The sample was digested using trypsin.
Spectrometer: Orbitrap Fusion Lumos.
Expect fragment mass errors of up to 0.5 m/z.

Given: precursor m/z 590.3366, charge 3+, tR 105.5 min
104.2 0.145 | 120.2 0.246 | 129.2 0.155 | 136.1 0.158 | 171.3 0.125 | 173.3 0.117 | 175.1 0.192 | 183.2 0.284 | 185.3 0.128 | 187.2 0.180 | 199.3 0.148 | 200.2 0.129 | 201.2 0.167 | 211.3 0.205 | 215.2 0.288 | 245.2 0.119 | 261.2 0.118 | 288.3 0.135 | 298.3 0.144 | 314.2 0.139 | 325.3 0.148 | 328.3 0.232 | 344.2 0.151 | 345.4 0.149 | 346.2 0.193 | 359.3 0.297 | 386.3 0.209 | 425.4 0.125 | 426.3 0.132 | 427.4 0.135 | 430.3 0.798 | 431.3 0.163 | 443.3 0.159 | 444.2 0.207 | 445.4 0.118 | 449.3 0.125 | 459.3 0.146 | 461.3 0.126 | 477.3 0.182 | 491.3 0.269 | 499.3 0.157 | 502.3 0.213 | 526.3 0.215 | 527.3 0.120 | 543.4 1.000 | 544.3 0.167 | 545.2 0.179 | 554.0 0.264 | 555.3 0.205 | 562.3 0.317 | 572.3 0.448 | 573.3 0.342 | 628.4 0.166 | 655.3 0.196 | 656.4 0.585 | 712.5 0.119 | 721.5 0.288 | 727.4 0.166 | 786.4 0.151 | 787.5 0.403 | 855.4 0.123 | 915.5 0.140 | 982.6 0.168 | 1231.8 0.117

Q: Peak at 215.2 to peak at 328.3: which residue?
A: The gap is 113.1, which matches leucine or isoleucine (L/I), residue mass 113.1.

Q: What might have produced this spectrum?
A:
#1 VDIPLSTGAQMLIAAIR - 99%

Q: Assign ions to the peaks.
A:
y1 175.1
y2 288.3
y3 359.3
y4 430.3
y5 543.4
y6 656.4
y7 787.5
y8 915.5
y12 1231.8
y14^2+ 721.5
b2 215.2
b3 328.3
b4 425.4
b10 982.6
y5-NH3 526.3
a2 187.2
M immonium 104.2
y4 isotope 431.3
y5 isotope 544.3

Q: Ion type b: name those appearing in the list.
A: b2, b3, b4 and b10.

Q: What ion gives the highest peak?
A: At m/z 543.4: y5, corresponding to the last 5 residues (IAAIR), charge 1+.

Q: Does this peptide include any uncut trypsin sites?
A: There are none.

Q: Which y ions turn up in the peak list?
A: y1, y2, y3, y4, y5, y6, y7, y8, y12 and y14.